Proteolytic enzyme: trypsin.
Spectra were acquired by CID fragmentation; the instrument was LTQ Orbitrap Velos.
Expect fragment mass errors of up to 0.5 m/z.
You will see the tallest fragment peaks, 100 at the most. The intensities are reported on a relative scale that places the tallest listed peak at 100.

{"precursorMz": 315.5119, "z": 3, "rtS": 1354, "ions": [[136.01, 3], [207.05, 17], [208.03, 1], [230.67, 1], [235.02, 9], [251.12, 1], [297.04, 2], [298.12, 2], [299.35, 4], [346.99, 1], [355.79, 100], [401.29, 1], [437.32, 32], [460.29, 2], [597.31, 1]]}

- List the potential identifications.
    AYIHLAEK - very strong, 99%

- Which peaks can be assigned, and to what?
  460.29 y4; 597.31 y5; 299.35 y5^2+; 355.79 y6^2+; 437.32 y7^2+; 235.02 b2; 207.05 a2; 136.01 immonium Y

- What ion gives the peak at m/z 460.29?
  m/z 460.29 is y4: the last 4 residues (LAEK), charge 1+.

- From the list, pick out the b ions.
  b2.